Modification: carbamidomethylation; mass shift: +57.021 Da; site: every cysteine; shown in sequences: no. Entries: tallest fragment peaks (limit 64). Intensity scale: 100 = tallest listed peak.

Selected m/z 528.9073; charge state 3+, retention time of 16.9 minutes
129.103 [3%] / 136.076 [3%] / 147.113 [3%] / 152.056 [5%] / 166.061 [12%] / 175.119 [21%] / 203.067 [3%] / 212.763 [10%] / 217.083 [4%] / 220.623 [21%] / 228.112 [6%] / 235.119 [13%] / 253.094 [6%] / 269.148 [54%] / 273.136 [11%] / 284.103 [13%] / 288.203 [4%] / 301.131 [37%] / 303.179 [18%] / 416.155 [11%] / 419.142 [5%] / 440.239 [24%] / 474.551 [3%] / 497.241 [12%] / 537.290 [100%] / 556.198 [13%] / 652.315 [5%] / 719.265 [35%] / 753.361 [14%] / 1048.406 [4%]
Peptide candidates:
1. YHDSTDITDPHQR	high
Molecular formula: C66H97N21O25
Theoretical neutral mass: 1583.6964 Da
Backbone bonds with an ion: 10 of 12
Protein: Citrate synthase (gltA, Q57CZ1)
Residues: 146-158
Neutral mass: 1583.700 Da
Termini: one end was not made by the enzyme
Matched peaks:
m/z 175.119: y1
m/z 303.179: y2
m/z 440.239: y3
m/z 220.623: y3(2+)
m/z 537.290: y4
m/z 269.148: y4(2+)
m/z 652.315: y5
m/z 753.361: y6
m/z 474.551: y12(3+)
m/z 301.131: b2
m/z 416.155: b3
m/z 719.265: b6
m/z 1048.406: b9
m/z 273.136: a2
m/z 203.067: internal-DS
m/z 217.083: internal-TD
m/z 235.119: internal-PH
m/z 253.094: internal-HD
m/z 419.142: internal-DSTD
m/z 136.076: immonium Y

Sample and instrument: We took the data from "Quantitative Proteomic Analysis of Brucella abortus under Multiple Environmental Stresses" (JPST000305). The biological material was derived from Brucella abortus. Sample conditions: strain: 104-M; material: cells. Enzyme: trypsin. The experiment used Q Exactive as its mass spectrometer.